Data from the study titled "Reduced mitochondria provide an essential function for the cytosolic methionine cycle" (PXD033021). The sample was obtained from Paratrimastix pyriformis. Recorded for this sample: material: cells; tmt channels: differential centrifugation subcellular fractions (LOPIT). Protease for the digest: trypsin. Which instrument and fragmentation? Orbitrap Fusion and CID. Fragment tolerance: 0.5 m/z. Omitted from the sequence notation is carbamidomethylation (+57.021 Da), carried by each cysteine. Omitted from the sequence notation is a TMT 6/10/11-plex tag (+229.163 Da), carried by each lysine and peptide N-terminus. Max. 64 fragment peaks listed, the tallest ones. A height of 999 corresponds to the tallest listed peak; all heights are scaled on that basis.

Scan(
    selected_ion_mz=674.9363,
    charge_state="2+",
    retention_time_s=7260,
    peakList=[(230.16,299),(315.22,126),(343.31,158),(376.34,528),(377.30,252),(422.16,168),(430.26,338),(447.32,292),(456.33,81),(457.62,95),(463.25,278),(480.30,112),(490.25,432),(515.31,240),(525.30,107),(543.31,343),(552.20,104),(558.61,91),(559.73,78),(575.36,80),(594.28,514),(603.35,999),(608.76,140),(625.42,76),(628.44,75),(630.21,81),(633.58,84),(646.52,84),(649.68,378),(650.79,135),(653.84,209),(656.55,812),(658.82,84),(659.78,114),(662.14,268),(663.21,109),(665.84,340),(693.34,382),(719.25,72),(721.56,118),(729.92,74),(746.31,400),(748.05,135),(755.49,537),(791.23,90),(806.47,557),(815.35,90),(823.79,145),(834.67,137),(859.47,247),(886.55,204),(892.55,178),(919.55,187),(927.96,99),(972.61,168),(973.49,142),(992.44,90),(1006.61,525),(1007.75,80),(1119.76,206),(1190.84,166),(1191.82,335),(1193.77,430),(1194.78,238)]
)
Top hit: LSILVMSK
Confidence: 0.99
Other candidates: n/a
Mods: only the fixed ones
Protein: Uncharacterized protein (PAPYR_7248, A0ABQ8UJ65)
Location: 535-542
Annotated peaks: 315.22 a1, 343.31 b1, 376.34 y1, 430.26 b2, 463.25 y2, 515.31 a3, 525.30 b3-H2O, 543.31 b3, 594.28 y3, 628.44 a4, 656.55 b4, 665.84 precursor-H2O++, 693.34 y4, 755.49 b5, 806.47 y5, 886.55 b6, 919.55 y6, 1006.61 y7, 1007.75 y7 iso1